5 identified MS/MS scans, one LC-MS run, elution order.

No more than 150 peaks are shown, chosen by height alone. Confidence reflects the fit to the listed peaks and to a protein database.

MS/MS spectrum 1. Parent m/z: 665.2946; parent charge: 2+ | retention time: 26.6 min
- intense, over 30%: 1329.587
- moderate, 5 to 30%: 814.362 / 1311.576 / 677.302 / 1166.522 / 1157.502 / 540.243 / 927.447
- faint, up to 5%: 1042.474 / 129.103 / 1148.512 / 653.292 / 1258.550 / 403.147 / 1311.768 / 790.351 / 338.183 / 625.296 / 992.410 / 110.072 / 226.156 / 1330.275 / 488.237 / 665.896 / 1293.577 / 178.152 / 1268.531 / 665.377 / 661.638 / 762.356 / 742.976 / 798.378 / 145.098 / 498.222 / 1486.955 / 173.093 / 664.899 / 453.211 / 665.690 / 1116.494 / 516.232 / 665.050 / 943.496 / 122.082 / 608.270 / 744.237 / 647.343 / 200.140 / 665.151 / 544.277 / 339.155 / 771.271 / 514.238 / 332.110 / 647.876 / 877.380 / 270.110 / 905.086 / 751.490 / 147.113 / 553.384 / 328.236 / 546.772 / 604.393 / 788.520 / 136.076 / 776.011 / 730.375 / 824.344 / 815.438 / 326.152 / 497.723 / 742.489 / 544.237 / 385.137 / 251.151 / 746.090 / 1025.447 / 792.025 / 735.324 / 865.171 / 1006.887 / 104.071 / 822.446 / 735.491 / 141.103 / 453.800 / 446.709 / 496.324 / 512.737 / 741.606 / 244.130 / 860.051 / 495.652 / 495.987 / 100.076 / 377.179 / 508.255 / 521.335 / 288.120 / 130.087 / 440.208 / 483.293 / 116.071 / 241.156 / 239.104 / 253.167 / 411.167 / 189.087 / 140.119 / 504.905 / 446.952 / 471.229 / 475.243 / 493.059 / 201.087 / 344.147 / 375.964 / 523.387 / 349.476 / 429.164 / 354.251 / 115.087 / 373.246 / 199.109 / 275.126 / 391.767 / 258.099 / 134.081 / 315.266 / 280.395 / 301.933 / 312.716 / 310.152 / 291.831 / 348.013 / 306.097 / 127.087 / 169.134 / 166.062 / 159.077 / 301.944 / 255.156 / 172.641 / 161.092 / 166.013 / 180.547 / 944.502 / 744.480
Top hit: ATDDLHHSDRY (0.99)
Share of listed intensity explained: 72% | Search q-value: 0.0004
What each peak is:
ion	m/z
H immonium	110.072
Y immonium	136.076
a2	145.098
b2	173.093
b3-H2O	270.110
b3	288.120
int(TDD)	332.110
y2	338.183
y5 2+	339.155
int(DDL)	344.147
b4-H2O	385.137
b4	403.147
y3	453.211
int(LHHS)	475.243
a5	488.237
b5-H2O	498.222
y8-H2O 2+	512.737
b5	516.232
y4	540.243
a6	625.296
b6	653.292
y5	677.302
a7	762.356
b7	790.351
y6	814.362
b8	877.380
y7	927.447
b9	992.410
y8-NH3	1025.447
y8	1042.474
b10	1148.512
y9	1157.502
y10	1258.550
p	1329.587

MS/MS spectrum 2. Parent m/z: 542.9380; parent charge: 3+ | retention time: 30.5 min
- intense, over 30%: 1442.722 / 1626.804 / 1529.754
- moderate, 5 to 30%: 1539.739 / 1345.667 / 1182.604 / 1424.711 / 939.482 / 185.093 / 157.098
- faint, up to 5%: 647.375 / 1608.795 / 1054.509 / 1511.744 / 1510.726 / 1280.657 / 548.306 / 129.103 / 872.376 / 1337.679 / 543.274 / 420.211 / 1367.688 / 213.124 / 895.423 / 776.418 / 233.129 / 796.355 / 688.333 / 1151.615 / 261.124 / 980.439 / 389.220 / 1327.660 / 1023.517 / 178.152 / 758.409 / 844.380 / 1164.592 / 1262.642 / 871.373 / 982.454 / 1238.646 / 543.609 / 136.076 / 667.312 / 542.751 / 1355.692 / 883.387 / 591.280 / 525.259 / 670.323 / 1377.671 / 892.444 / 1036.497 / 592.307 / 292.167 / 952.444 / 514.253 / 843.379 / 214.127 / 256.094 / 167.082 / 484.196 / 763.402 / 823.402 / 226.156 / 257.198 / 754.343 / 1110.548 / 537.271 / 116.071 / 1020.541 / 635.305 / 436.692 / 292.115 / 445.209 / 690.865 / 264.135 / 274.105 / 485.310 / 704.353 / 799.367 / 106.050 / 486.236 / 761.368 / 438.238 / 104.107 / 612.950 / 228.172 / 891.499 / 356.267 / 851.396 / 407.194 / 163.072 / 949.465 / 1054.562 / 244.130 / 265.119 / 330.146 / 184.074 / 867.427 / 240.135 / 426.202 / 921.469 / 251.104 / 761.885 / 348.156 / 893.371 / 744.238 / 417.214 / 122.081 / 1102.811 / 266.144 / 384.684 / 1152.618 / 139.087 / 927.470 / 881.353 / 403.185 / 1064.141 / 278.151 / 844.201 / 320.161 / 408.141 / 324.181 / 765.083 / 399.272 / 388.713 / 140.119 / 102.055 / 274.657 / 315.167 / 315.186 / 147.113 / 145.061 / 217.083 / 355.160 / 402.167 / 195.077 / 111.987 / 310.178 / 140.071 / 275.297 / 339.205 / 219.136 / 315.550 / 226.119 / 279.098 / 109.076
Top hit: PSPYKDYEVKKEGS (0.99)
Share of listed intensity explained: 82% | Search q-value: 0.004
What each peak is:
ion	m/z
E immonium	102.055
y1	106.050
Y immonium	136.076
y2-H2O	145.061
a2	157.098
y2	163.072
b2-H2O	167.082
b2	185.093
int(VK)	228.172
int(PY-CO)	233.129
int(KD)	244.130
int(DY-CO)	251.104
int(KK)	257.198
int(PY)	261.124
b3-H2O	264.135
y5-NH3 2+	266.144
y3-H2O	274.105
y5 2+	274.657
b5-H2O 2+	278.151
int(DY)	279.098
y3	292.115
int(YK)	292.167
int(KEG)	315.167
y6-H2O 2+	315.186
int(SPY-H2O)	330.146
int(SPY)	348.156
int(VKK)	356.267
y7 2+	388.713
int(PYK)	389.220
y4-NH3	403.185
int(YKD)	407.194
int(DYE)	408.141
a4	417.214
y4	420.211
b7 2+	426.202
b4	445.209
int(EVKK)	485.310
y5	548.306
y6	647.375
int(PYKDY)	667.312
b6-H2O	670.323
b6	688.333
y7-H2O	758.409
y7	776.418
int(PYKDYE)	796.355
a7	823.402
b7	851.396
y8-H2O	921.469
y8	939.482
a8	952.444
b8	980.439
y9-H2O	1036.497
y9	1054.509
y10-H2O	1164.592
y10	1182.604
y11-H2O	1327.660
y11	1345.667
y12-H2O	1424.711
y12	1442.722
y13-H2O	1511.744
y13	1529.754
p	1626.804

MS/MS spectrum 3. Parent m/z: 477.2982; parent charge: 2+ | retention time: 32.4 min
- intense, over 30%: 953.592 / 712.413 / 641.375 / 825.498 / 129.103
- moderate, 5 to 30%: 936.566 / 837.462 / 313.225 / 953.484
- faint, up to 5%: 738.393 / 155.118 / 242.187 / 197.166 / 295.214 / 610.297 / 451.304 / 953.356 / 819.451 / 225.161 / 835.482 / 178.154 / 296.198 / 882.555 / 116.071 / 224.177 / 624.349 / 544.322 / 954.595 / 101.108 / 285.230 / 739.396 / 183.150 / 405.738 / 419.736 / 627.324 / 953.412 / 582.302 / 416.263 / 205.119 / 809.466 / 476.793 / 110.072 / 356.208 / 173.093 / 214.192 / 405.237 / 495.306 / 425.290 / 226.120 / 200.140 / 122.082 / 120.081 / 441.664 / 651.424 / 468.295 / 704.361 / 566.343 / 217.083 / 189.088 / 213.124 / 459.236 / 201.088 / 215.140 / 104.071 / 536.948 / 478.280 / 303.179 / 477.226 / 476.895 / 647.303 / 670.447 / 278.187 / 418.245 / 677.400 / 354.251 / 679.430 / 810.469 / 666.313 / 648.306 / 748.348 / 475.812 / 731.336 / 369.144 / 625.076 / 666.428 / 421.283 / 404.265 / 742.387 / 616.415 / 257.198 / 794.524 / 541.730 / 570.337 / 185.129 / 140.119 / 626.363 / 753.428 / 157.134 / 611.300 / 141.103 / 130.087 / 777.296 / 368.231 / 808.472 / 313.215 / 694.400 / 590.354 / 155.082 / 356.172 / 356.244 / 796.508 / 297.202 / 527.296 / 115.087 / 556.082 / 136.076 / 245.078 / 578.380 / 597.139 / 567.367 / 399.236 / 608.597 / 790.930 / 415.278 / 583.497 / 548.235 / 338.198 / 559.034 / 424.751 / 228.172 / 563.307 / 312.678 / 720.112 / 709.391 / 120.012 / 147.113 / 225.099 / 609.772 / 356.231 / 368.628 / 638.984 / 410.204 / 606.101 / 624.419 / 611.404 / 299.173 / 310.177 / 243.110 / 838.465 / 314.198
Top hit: KLAALRQGP (0.99)
Share of listed intensity explained: 67% | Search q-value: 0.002
What each peak is:
ion	m/z
a1	101.108
y1	116.071
y2-H2O	155.082
int(LA-CO)	157.134
y2	173.093
int(LA)	185.129
a2	214.192
b2-H2O	224.177
b2-NH3	225.161
b2	242.187
a3	285.230
b3-H2O	295.214
b3-NH3	296.198
b3-NH3 isotope	297.202
y6-NH3 2+	312.678
b3	313.225
p-H2O 2+	468.295
y5	570.337
y6-NH3	624.349
y6	641.375
y7	712.413
y8-NH3	808.472
y8	825.498
p	953.592
p isotope	954.595

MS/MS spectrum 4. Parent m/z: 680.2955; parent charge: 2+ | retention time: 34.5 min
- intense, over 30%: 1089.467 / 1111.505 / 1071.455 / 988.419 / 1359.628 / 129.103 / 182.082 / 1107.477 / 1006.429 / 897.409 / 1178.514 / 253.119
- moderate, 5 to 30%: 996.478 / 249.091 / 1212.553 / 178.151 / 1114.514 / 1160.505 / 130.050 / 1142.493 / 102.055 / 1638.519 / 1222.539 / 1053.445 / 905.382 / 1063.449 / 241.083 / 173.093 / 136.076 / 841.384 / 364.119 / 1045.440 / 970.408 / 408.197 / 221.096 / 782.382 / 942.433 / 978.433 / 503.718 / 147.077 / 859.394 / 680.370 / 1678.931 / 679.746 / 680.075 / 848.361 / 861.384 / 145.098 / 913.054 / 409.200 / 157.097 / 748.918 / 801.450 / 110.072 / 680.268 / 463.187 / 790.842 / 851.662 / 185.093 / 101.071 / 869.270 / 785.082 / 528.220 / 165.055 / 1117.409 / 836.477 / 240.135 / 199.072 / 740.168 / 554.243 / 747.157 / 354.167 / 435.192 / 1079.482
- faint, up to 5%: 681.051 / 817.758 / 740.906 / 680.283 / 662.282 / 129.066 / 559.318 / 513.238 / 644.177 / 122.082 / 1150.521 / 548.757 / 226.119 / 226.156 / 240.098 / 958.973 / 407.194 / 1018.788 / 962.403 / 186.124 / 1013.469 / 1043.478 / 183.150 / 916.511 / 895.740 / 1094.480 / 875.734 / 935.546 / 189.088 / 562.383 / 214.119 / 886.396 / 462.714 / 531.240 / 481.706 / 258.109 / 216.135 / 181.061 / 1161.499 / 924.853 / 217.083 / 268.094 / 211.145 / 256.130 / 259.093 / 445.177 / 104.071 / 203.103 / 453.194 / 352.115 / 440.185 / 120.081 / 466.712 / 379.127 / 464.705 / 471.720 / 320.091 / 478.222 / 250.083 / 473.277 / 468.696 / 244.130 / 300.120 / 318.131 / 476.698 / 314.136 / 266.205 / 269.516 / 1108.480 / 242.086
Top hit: M(+15.99)TDVDRNGTTAY (0.99)
Share of listed intensity explained: 52% | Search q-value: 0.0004
What each peak is:
ion	m/z
Y immonium	136.076
int(TA-CO)	145.098
int(TA)	173.093
y1	182.082
b2-CH4SO	185.093
int(TD-CO)	189.088
int(TD-H2O)	199.072
int(TT)	203.103
int(TD)	217.083
a2	221.096
b2	249.091
y2	253.119
b3-CH4SO	300.120
y3	354.167
b3	364.119
a4	435.192
b4-H2O	445.177
b8 2+	453.194
b4	463.187
b9 2+	503.718
b10 2+	554.243
y7	782.382
b8-CH4SO	841.384
b7	848.361
y8	897.409
b8	905.382
b9-CH4SO	942.433
a9	978.433
b9-H2O	988.419
y9	996.478
b9	1006.429
b10-CH4SO	1043.478
a10	1079.482
b10-H2O	1089.467
y10-NH3	1094.480
b10	1107.477
b10 isotope	1108.480
y10	1111.505
b11-CH4SO	1114.514
a11	1150.521
b11-H2O	1160.505
b11-H2O isotope	1161.499
b11	1178.514
y11	1212.553

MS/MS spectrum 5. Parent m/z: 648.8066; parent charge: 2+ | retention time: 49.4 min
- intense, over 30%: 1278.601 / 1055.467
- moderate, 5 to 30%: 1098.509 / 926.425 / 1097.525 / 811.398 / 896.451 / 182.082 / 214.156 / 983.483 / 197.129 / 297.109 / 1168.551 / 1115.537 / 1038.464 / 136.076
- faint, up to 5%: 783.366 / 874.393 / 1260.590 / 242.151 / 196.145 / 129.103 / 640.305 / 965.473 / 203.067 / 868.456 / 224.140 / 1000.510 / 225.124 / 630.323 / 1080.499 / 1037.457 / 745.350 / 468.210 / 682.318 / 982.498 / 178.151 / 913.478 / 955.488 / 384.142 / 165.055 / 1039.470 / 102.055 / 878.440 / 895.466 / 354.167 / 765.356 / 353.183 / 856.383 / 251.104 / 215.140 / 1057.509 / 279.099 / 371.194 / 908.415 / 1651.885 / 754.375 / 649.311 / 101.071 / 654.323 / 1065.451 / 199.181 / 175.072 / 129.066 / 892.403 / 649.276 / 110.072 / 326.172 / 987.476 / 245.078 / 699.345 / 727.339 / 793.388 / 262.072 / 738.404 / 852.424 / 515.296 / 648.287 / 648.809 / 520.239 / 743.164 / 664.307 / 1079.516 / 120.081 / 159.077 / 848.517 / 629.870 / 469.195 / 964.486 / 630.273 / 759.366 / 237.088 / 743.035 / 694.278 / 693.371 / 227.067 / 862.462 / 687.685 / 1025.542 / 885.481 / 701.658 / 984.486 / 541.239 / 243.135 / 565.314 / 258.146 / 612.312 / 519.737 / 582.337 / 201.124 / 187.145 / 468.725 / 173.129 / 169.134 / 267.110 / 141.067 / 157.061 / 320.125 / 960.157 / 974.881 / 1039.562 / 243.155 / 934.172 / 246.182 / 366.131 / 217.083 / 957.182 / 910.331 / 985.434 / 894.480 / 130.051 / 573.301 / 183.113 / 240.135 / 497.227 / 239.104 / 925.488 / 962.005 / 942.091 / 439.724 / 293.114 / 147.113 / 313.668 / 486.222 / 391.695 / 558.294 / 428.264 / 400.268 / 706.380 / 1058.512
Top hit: QLEDGRTLSDY (0.99)
Share of listed intensity explained: 58% | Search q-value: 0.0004
What each peak is:
ion	m/z
a1	101.071
E immonium	102.055
Y immonium	136.076
int(LS-CO)	173.129
int(SD-CO)	175.072
y1	182.082
int(LS-H2O)	183.113
int(TL-CO)	187.145
int(TL-H2O)	197.129
int(LS)	201.124
int(SD)	203.067
a2	214.156
int(TL)	215.140
int(ED-CO)	217.083
b2-H2O	224.140
b2-NH3	225.124
int(ED-H2O)	227.067
b2	242.151
int(LE)	243.135
b2 isotope	243.155
int(ED)	245.078
y2-H2O	279.099
y2	297.109
b3-H2O	353.183
b3-NH3	354.167
y3-H2O	366.131
b3	371.194
y3	384.142
b7-H2O 2+	391.695
int(GRTL)	428.264
b4-H2O	468.210
b4-NH3	469.195
b4	486.222
y4	497.227
p 2+	648.809
b6-NH3	682.318
b6	699.345
y6	754.375
b7-NH3	783.366
y7-H2O	793.388
y7	811.398
a8	885.481
b8-H2O	895.466
b8-NH3	896.451
y8-H2O	908.415
b8	913.478
y8	926.425
b9-H2O	982.498
b9-NH3	983.483
b9-NH3 isotope	984.486
b9	1000.510
y9-H2O	1037.457
y9	1055.467
b10-H2O	1097.525
b10-NH3	1098.509
b10	1115.537
y10	1168.551

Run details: Organism(s): Homo sapiens. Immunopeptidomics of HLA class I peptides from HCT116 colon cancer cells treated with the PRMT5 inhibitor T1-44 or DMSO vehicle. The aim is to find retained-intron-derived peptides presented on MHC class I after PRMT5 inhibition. Experimental condition: strain: HCT116; material: colon cancer cells. Digestion protocol: none (no protease). The instrument used was Orbitrap Fusion Lumos.